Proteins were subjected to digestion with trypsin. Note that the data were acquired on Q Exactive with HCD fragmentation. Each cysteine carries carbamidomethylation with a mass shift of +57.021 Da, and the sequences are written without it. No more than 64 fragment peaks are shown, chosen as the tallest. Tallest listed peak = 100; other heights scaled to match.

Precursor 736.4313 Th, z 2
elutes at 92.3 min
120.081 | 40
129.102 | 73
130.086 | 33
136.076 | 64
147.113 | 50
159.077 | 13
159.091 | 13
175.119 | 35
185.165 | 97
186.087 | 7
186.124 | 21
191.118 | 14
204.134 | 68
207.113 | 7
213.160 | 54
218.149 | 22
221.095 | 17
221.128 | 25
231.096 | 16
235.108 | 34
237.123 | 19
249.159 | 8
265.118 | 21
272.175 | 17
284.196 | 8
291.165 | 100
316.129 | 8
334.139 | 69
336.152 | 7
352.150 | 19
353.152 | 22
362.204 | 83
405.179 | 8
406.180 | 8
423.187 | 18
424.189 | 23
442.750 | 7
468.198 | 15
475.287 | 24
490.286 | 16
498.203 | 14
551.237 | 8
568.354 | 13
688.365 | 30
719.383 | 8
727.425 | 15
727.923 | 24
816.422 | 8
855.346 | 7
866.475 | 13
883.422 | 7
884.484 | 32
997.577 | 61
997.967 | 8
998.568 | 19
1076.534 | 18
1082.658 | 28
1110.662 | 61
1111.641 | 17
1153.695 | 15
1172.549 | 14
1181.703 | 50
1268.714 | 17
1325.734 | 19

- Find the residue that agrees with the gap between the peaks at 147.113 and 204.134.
  Measured gap 57.021 versus residue mass 57.021: a match to glycine (G).

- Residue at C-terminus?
  Residue: lysine (K).

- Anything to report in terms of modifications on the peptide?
  The answer is no.

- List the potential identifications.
  RLGLQTQSLIASGK, 99%

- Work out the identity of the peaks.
  147.11: y1, 204.13: y2, 291.17: y3, 362.20: y4, 475.29: y5, 568.35: b5, 884.48: b8, 442.75: b8 2+, 997.58: b9, 1110.66: b10, 1181.70: b11, 1268.71: b12, 1325.73: b13, 129.10: y1-H2O, 130.09: y1-NH3, 186.12: y2-H2O, 866.48: b8-H2O, 490.29: b9-H2O 2+, 727.43: p-H2O 2+, 727.92: p-NH3 2+, 159.08: AS internal, 284.20: LGL internal